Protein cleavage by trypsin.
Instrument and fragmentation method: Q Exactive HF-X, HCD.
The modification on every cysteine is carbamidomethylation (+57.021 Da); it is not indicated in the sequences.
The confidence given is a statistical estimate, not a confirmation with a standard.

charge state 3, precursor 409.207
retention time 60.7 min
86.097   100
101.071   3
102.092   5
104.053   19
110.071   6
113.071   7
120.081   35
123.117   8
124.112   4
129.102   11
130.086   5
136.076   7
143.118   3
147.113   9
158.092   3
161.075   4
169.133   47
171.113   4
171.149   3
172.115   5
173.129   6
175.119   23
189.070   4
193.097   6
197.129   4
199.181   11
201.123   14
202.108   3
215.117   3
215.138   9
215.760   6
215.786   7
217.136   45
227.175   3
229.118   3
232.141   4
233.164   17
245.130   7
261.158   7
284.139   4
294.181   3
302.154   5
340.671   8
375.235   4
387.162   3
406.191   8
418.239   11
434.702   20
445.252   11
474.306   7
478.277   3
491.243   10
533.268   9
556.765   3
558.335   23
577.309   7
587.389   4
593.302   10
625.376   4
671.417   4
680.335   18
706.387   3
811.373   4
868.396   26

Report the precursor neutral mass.
The neutral mass is 1224.599 Da, from (m/z − 1.00728) × 3.

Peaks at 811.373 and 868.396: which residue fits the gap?
With a residue mass of 57.021, glycine (G) matches the gap of 57.023.

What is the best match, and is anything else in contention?
1) LMIGMFDKDR (99%)

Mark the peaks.
86.097,imm(L/I)
104.053,imm(M)
120.081,imm(F)
143.118,internal IG-CO
158.092,y1-NH3
161.075,internal GM-CO
171.113,internal IG
175.119,y1
189.070,internal GM
217.136,a2
245.130,b2
302.154,internal MIG
340.671,y5++
406.191,y6++
418.239,y3
434.702,y7++
491.243,y8++
533.268,y4
556.765,y9++
680.335,y5
811.373,y6
868.396,y7